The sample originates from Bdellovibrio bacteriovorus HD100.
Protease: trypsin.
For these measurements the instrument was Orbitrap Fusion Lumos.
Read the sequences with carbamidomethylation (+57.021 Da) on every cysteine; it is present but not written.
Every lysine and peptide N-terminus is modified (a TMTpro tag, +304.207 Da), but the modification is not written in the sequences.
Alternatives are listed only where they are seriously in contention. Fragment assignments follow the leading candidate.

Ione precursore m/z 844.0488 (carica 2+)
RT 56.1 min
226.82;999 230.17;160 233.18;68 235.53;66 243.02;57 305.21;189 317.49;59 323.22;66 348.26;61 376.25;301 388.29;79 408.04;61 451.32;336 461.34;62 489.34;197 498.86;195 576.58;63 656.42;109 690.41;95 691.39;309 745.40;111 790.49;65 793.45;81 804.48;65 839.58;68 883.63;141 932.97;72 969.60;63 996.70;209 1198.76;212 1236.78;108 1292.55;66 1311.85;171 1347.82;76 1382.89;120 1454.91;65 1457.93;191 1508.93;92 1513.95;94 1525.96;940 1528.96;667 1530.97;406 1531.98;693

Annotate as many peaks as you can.
451.32 is y1, 996.70 is y3, 1198.76 is y5, 1311.85 is y6, 656.42 is y6++, 376.25 is b1, 489.34 is b2, 691.39 is b4, 804.48 is b5, 1236.78 is b6, 348.26 is a1, 461.34 is a2, 305.21 is tag ion

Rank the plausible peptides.
AISDLKK
Match confidence: 95%